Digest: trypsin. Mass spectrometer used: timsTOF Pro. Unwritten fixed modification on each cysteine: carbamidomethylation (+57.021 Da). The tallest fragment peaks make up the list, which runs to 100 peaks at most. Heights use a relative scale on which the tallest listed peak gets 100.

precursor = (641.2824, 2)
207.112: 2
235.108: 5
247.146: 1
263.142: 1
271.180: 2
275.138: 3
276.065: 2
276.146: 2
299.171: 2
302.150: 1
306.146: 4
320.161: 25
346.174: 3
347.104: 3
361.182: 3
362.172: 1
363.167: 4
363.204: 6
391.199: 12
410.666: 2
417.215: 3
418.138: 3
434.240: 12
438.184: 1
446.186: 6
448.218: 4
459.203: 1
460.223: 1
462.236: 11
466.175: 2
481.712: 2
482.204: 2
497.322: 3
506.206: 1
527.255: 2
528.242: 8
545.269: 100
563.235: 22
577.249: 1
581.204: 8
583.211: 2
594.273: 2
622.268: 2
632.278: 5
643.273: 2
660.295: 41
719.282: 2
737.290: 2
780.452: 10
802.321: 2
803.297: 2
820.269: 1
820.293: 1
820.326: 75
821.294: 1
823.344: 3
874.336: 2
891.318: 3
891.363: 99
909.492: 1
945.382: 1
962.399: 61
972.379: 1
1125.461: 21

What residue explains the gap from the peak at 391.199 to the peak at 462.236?
Delta = 71.037; match: alanine (A) (residue mass 71.037).

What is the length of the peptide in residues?
12 residues.

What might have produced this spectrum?
GVYAACDPSGER
Posterior probability: 0.99
Also possible: none close

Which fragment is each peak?
207.112 -> internal YA-CO, 235.108 -> internal YA, 263.142 -> internal VY, 276.065 -> internal CD, 302.150 -> b3-H2O, 306.146 -> internal YAA, 320.161 -> b3, 347.104 -> internal ACD, 361.182 -> y3, 363.204 -> a4, 391.199 -> b4, 410.666 -> y7^2, 418.138 -> internal AACD, 434.240 -> a5, 446.186 -> y8^2, 448.218 -> y4, 462.236 -> b5, 466.175 -> internal YAAC, 527.255 -> y5-H2O, 528.242 -> y5-NH3, 545.269 -> y5, 563.235 -> y10^2, 594.273 -> a6, 622.268 -> b6, 632.278 -> prec-H2O^2, 643.273 -> y6-NH3, 660.295 -> y6, 719.282 -> b7-H2O, 737.290 -> b7, 802.321 -> y7-H2O, 803.297 -> y7-NH3, 820.326 -> y7, 874.336 -> y8-NH3, 891.363 -> y8, 945.382 -> y9-NH3, 962.399 -> y9, 1125.461 -> y10

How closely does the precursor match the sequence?
The error is +3.7 ppm relative to the theoretical m/z of 641.2801.

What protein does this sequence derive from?
Uncharacterized protein (EDS130_LOCUS30410, A0A813Q5X2, Adineta ricciae), residues 216 to 227 (other genes whose proteins hold it: 3).

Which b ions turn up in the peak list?
b3, b4, b5, b6 and b7.

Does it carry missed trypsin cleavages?
Zero.